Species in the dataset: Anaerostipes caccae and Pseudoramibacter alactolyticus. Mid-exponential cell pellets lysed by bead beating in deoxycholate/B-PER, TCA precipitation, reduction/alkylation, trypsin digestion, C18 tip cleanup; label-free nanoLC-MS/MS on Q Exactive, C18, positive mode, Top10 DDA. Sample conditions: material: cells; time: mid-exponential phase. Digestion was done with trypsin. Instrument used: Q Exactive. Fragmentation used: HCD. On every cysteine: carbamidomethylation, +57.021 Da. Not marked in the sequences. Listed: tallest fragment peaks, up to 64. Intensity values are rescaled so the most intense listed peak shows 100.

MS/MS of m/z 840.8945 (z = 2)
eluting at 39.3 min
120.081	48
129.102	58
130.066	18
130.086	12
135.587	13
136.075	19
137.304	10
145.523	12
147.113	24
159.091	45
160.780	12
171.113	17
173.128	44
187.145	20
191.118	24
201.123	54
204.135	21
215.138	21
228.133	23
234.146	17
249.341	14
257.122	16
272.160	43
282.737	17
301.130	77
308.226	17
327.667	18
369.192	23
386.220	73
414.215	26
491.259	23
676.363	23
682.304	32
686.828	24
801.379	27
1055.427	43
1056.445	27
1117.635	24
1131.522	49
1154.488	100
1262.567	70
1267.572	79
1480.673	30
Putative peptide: WGGIIVDEETMESSK
Match probability: 99%
Modifications: none
Formula: C72H113N17O27S
Theoretical neutral mass: 1679.7713 Da
Bond coverage: 7 of 14
Protein match: Glutamate synthase (NADPH), homotetrameric (gltA, B0MGB5)
Residues whose order the peaks leave open: W1-G3, D7-E9, T10-S13
Peak assignments: {"y10": 1154.488, "y11": 1267.572, "b3": 301.130, "a4": 386.220, "y1-18": 129.102, "imm W": 159.091, "y9": 1055.427, "y6": 682.304, "b4": 414.215, "y1": 147.113, "internal-GGI": 228.133, "y2": 234.146, "y1-17": 130.086}